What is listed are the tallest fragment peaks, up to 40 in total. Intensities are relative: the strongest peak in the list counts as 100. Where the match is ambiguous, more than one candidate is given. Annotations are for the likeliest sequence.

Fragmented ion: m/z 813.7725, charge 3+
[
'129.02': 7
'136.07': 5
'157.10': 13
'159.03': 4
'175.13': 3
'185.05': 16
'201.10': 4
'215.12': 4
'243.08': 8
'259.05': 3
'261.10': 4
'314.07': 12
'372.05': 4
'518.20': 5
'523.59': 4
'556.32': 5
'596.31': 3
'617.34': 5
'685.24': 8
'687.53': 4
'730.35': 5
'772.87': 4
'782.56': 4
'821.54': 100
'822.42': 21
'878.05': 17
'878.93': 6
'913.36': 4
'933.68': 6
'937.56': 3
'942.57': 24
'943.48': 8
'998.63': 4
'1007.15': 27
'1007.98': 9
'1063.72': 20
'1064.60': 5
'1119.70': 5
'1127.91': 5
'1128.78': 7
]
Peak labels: 175.13 is y1+, 772.87 is y14++, 821.54 is y15++, 878.05 is y16++, 942.57 is y17++, 1007.15 is y18++, 1063.72 is y19++, 1127.91 is y20++, 185.05 is b2+, 314.07 is b3+, 556.32 is b5+, 685.24 is b6+, 157.10 is a2+ or y1-H2O+
Hits: {"ALELEEIPGIVNDFRQAIANAR": 0.99}
Modified residues: none
Formula: C107H175N31O34
Precursor mass error: +1.6 ppm
Matched intensity: 63%
Cleavages seen: 8 of 21
Observed mass: 2438.296 Da
Residues whose order the peaks leave open: A1-L2, G9-A21

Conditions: The peptides come from proteins digested with trypsin. MS instrument: Orbitrap Fusion | fragmentation: HCD. The fragment scans are low resolution (about ±0.5 m/z).